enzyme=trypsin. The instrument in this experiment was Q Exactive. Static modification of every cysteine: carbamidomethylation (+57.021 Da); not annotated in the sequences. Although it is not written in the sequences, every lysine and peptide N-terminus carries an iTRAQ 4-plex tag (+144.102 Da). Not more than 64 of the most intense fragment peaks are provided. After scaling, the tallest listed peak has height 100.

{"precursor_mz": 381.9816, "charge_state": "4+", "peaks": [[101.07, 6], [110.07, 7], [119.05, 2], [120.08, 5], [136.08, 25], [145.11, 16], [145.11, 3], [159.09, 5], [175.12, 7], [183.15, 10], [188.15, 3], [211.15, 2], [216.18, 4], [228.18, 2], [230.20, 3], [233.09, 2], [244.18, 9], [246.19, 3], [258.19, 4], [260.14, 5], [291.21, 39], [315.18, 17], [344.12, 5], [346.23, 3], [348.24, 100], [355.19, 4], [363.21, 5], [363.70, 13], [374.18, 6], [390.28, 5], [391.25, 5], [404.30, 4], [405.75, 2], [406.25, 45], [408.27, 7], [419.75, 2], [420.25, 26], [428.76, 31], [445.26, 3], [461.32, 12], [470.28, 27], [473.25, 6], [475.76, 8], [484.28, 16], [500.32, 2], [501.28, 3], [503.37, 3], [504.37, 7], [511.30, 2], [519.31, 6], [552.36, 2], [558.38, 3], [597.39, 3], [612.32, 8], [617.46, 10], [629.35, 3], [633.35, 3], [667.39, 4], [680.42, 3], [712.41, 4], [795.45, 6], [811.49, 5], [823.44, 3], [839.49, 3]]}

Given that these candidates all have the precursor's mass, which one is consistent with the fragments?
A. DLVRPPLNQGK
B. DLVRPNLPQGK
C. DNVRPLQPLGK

It's C: DNVRPLQPLGK.

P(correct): 0.99
Peaks accounted for: 348.24 y2; 291.21 y1; 420.25 b6^2; 315.18 b4^2; 145.11 cleaved tag; 484.28 b7^2; 363.70 b5^2; 461.32 y3; 183.15 internal-PL-28; 612.32 b4-17; 475.76 b7-17^2; 374.18 b2; 101.07 Q immonium; 473.25 b3; 260.14 b1; 811.49 a6; 355.19 b5-17^2; 839.49 b6; 558.38 y4; 445.26 a3; 629.35 b4; 211.15 internal-PL